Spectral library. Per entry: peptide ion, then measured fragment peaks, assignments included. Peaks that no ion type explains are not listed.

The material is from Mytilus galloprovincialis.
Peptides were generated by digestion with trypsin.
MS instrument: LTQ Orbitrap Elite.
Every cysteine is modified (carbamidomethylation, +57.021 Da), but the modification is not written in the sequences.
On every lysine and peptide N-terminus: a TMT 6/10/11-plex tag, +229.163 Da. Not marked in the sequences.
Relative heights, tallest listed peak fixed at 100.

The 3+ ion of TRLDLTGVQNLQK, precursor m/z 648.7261
101.070	17	imm. Q
230.170	100	intact tag
376.276	60	y1
487.308	23	y2-NH3
504.334	70	y2
607.360	5	b9++
617.419	36	y3
698.404	29	b4-NH3
714.436	6	y4-NH3
715.432	36	b4
731.460	35	y4
811.488	6	b5-NH3
842.493	20	y5-NH3
859.519	18	y5
912.529	8	b6-NH3
929.559	5	b6
958.587	17	y6
969.556	28	b7-NH3
986.584	46	b7
1015.607	7	y7
1057.657	63	a8
1085.654	35	b8
1185.713	14	a9
1213.707	8	b9
1299.754	14	a10
1327.752	7	b10
Confidence: 99%

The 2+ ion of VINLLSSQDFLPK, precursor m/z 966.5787
120.081	17	imm. F
230.170	100	intact tag
301.244	20	a1
329.238	28	b1
331.125	5	internal SQD
341.218	4	internal INL
376.276	12	y1
414.327	4	a2
442.324	18	b2
473.329	74	y2
528.369	5	a3
556.366	36	b3
586.410	5	y3
641.454	11	a4
669.449	31	b4
733.476	6	y4
782.533	22	b5
869.568	10	b6
1199.683	31	b9
1346.755	5	b10
1490.841	4	y11
1603.924	4	y12
Confidence: 99%

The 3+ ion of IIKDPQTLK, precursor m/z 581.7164
230.170	52	intact tag
315.259	15	a1
327.164	4	internal PQT
343.254	21	b1
376.277	18	y1
456.338	10	b2
489.359	11	y2
586.376	5	internal IKD
590.407	13	y3
718.464	5	y4
813.599	5	b3
815.517	100	y5
928.618	18	b4
930.544	9	y6
Confidence: 99%